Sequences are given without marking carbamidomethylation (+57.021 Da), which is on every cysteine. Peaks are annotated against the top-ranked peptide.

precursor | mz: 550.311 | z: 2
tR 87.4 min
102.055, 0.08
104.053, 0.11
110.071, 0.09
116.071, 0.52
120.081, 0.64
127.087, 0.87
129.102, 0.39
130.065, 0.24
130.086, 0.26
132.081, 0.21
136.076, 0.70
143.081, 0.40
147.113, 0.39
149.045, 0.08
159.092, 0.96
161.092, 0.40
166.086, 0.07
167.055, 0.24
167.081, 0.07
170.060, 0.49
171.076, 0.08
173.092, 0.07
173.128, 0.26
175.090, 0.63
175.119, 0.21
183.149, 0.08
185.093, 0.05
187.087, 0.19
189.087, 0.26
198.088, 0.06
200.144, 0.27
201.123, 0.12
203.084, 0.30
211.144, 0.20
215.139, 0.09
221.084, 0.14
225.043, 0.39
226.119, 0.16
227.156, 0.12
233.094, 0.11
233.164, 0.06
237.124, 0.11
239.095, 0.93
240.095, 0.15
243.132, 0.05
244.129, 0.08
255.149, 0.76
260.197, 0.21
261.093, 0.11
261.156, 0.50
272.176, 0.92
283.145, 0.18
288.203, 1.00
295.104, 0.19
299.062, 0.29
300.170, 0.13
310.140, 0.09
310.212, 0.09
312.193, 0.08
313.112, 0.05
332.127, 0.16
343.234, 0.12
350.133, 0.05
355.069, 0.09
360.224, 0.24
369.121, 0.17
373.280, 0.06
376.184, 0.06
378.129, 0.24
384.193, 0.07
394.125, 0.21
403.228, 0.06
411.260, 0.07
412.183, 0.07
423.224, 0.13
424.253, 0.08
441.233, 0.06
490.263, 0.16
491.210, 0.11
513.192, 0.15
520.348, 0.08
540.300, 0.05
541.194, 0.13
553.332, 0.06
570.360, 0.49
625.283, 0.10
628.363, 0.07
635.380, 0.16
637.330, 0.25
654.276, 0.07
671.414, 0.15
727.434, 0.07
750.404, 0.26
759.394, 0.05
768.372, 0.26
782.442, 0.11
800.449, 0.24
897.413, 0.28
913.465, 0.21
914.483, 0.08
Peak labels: imm E 102.06 | y1-H2O 129.10 | y1-NH3 130.09 | y1 147.11 | imm W 159.09 | y2-NH3 244.13 | y2 261.16 | a2 272.18 | b2 300.17 | internal PLV 310.21 | internal TPL 312.19 | y3 360.22 | internal TPLV 411.26 | internal PLVN 424.25 | internal LETP 441.23 | y5-NH3 553.33 | y5 570.36 | y6 671.41 | y7-H2O 782.44 | y7 800.45
Peptide: WLETPLVNK 0.99
Modified residues: none | Elemental formula: C52H82N12O14 | From protein: Trichohyalin-plectin-homology domain-containing protein (CHLRE_02g073500v5, A0A2K3DZY8) | Protein positions: 351-359 | Taxon: Chlamydomonas reinhardtii | Observed mass: 1098.607 Da | Order taken from the database: W1-L2, P5-L6
Probably mixed in: AMEMFSDLR/2 at m/z 550.25, with y1 175.12 | b2 203.08 | y2 288.20 | b3 332.13 | y3 403.23 | y4 490.26 | y5 637.33 | y6 768.37 | y7 897.41

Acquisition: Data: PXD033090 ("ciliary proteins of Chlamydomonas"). Organism of origin: Chlamydomonas reinhardtii. The study asks how different transition zone proteins control the protein composition of cilia in Chlamydomonas reinhardtii. Cilia were isolated from wild type and three transition zone mutants (tctn1, cep290, nphp4) and profiled by label-free proteomics. Experimental condition: strain: 21gr (CC-1690, mt+); genotype: wild type; material: cilia. The digest was prepared with trypsin. Instrument: Q Exactive HF (fragmentation by HCD).